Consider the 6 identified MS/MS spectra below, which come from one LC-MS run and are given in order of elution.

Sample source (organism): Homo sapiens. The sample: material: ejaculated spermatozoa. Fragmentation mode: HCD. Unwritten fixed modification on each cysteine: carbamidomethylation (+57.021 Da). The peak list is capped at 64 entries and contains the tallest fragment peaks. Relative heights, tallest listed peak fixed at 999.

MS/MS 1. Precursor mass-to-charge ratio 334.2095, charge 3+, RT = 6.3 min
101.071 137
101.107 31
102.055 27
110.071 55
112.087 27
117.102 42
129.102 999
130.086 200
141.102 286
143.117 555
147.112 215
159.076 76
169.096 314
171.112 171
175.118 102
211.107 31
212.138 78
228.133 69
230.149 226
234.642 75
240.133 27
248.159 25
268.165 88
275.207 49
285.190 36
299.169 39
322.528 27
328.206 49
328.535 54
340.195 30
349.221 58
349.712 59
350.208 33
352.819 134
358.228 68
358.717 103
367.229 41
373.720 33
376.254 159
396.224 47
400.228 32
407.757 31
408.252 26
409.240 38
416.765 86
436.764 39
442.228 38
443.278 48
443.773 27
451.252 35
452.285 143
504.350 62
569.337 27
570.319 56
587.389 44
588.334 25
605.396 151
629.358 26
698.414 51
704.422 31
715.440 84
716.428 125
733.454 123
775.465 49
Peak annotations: 101.071 is Imm-Q; 101.107 is Imm-K; 129.102 is y1-H2O; 130.086 is y1-NH3; 141.102 is a2; 143.117 is AV-CO internal; 147.112 is y1; 169.096 is b2; 171.112 is AV internal; 212.138 is TK-H2O internal; 228.133 is VQ internal; 230.149 is TK internal; 268.165 is b3; 275.207 is y2; 299.169 is AVQ internal; 328.206 is prec-H2O³⁺; 328.535 is prec-NH3³⁺; 358.228 is y6-H2O²⁺; 358.717 is y6-NH3²⁺; 367.229 is y6²⁺; 376.254 is y3; 396.224 is b4; 407.757 is y7-H2O²⁺; 408.252 is y7-NH3²⁺; 416.765 is y7²⁺; 443.278 is y8-H2O²⁺; 443.773 is y8-NH3²⁺; 452.285 is y8²⁺; 504.350 is y4; 587.389 is y5-H2O; 605.396 is y5; 715.440 is y6-H2O; 716.428 is y6-NH3; 733.454 is y6
Peptide call: PAVQTKTKK
Confidence: confident
Formula: C44H81N13O13; Intensity explained: 79%; From protein: Trifunctional enzyme subunit beta, mitochondrial (HADHB, P55084); Residues: 36-44; Protein's organism: Homo sapiens

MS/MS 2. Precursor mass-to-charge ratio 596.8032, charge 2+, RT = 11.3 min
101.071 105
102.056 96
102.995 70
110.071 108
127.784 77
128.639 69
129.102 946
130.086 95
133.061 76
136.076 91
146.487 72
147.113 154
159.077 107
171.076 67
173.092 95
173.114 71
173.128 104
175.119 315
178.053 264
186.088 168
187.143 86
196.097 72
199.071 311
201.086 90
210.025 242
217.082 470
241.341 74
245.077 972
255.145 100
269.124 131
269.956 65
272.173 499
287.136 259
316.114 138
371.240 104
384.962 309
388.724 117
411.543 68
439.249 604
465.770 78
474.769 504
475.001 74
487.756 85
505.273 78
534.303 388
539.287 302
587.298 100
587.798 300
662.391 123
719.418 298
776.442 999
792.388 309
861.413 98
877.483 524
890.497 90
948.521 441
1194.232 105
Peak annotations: 102.056 is Imm-E; 136.076 is Imm-Y; 159.077 is TG internal; 173.092 is AT internal; 175.119 is y1; 201.086 is EA internal; 217.082 is a2; 245.077 is b2; 255.145 is y2-NH3; 272.173 is y2; 287.136 is ATGG internal; 316.114 is b3; 371.240 is y3; 388.724 is y7²⁺; 439.249 is y8²⁺; 474.769 is y9²⁺; 534.303 is y4; 539.287 is y10²⁺; 587.798 is prec-H2O²⁺; 662.391 is y5; 719.418 is y6; 776.442 is y7; 877.483 is y8; 948.521 is y9
Peptide call: N(+0.98)EATGGKYVPR
Confidence: confident
Formula: C51H81N15O18; Intensity explained: 62%

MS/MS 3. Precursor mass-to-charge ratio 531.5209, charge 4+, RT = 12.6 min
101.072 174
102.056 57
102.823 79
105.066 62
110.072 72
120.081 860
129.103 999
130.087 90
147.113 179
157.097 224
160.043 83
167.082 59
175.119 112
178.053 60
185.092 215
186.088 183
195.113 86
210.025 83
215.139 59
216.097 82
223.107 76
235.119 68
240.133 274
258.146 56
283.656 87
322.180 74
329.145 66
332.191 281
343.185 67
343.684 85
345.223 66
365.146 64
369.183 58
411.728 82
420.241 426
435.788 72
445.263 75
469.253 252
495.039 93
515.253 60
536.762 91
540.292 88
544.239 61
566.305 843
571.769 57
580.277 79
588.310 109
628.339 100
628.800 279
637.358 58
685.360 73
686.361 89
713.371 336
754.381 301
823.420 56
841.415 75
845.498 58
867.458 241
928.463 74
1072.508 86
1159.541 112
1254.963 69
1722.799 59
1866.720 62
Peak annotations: 101.072 is Imm-Q; 110.072 is Imm-H; 120.081 is Imm-F; 129.103 is y1-H2O; 130.087 is y1-NH3; 147.113 is y1; 157.097 is PS-CO internal; 167.082 is PS-H2O internal; 185.092 is PS internal; 186.088 is GQ internal; 216.097 is SQ internal; 223.107 is b2-NH3; 235.119 is PH internal; 240.133 is b2; 258.146 is y2-NH3; 283.656 is y5²⁺; 322.180 is b10³⁺; 329.145 is PSGS internal; 332.191 is y3; 369.183 is b8-NH3²⁺; 469.253 is y4; 536.762 is y10²⁺; 544.239 is PSGSSQ internal; 566.305 is y5; 571.769 is y11-NH3²⁺; 580.277 is y11²⁺; 628.800 is y12²⁺; 685.360 is y13²⁺; 713.371 is y6; 754.381 is b8; 841.415 is y7; 867.458 is b9; 928.463 is y8; 1072.508 is y10; 1159.541 is y11
Peptide call: (-17.03)-QKGGSKGQLPSGSSQFPHGQK
Confidence: confident
Formula: C91H143N29O30; Intensity explained: 74%; From protein: Semenogelin-2 (SEMG2, Q02383); Residues: 24-44; Protein's organism: Homo sapiens

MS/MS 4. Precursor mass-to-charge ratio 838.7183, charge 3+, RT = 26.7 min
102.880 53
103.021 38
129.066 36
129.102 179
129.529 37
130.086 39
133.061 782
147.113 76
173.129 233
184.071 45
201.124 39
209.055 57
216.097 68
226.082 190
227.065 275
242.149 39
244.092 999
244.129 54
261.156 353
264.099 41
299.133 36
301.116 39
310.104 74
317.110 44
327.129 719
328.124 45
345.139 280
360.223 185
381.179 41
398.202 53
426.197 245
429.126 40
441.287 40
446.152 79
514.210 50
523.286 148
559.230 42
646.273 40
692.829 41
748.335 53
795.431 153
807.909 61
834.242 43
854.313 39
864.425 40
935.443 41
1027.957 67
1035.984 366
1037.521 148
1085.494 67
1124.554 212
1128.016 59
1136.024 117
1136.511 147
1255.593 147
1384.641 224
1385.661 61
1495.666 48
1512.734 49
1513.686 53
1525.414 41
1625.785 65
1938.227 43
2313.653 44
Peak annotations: 129.102 is y1-H2O; 130.086 is y1-NH3; 147.113 is y1; 173.129 is TV-CO internal; 201.124 is TV internal; 216.097 is a2; 226.082 is b2-H2O; 227.065 is b2-NH3; 242.149 is LQ internal; 244.092 is b2; 244.129 is y2-NH3; 261.156 is y2; 317.110 is SDN internal; 327.129 is b3-H2O; 345.139 is b3; 360.223 is y3; 426.197 is b4-H2O; 446.152 is SDNE internal; 514.210 is b5-NH3; 523.286 is y4; 646.273 is b6; 692.829 is y12²⁺; 748.335 is y13-NH3²⁺; 795.431 is y7; 1035.984 is y18²⁺; 1037.521 is y9; 1085.494 is y19²⁺; 1124.554 is y10; 1136.024 is y20²⁺; 1255.593 is y11; 1384.641 is y12; 1495.666 is y13-NH3; 1512.734 is y13; 1625.785 is y14
Peptide call: DQTVSDNELQEMSNQGSKYVNK
Confidence: confident
Formula: C102H164N30O42S; Intensity explained: 73%; From protein: Clusterin (CLU, P10909); Residues: 23-44; Protein's organism: Homo sapiens

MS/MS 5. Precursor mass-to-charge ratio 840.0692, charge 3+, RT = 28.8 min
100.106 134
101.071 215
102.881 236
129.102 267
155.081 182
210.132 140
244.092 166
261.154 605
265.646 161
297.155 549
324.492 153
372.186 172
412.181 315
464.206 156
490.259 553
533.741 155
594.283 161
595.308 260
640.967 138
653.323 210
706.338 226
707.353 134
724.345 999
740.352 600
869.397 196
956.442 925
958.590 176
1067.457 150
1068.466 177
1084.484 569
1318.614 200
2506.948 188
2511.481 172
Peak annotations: 101.071 is Imm-Q; 129.102 is y1-H2O; 155.081 is b2; 244.092 is QD internal; 261.154 is y2; 297.155 is PAQ internal; 372.186 is y3-NH3; 412.181 is PAQD internal; 490.259 is y4; 533.741 is y9-H2O²⁺; 595.308 is b6; 653.323 is y5; 706.338 is b7-H2O; 724.345 is b7; 740.352 is y6; 869.397 is y7; 1067.457 is y9-NH3; 1068.466 is y9-NH3 M+1; 1084.484 is y9; 1318.614 is b13-NH3
Peptide call: GPPTELEPAQDSLVQSESYTQNK
Confidence: probable
Formula: C107H168N28O42; Intensity explained: 70%

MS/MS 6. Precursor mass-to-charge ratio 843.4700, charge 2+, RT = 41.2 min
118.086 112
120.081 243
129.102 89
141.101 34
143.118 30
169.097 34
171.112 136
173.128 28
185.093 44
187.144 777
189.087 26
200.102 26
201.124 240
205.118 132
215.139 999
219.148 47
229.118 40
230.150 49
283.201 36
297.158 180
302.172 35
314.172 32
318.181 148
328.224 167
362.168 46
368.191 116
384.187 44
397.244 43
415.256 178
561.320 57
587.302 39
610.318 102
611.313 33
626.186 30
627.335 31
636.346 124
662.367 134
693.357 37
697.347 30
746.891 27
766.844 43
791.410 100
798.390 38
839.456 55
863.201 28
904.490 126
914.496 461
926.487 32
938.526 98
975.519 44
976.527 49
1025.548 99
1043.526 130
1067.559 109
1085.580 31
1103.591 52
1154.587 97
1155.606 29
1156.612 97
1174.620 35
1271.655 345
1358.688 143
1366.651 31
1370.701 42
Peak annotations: 118.086 is y1; 141.101 is PA-CO internal; 169.097 is PA internal; 173.128 is IS-CO internal; 185.093 is SP internal; 187.144 is a2; 200.102 is AQ internal; 201.124 is IS internal; 205.118 is y2; 215.139 is b2; 229.118 is VE internal; 230.150 is TK internal; 314.172 is ALE internal; 328.224 is b3; 368.191 is PAQA internal; 384.187 is SPAQ internal; 397.244 is b4-H2O; 415.256 is b4; 561.320 is y5; 610.318 is PAQALE internal; 627.335 is y12-H2O²⁺; 636.346 is y12²⁺; 662.367 is y6; 791.410 is y7; 904.490 is y8; 975.519 is y9; 976.527 is y9 M+1; 1085.580 is y10-H2O; 1103.591 is y10; 1156.612 is y11-H2O; 1174.620 is y11
Peptide call: TLISPAQALETKVESV
Confidence: confident
Formula: C74H128N18O26; Intensity explained: 58%; From protein: T-complex protein 11 homolog (TCP11, Q8WWU5); Residues: 488-503; Protein's organism: Homo sapiens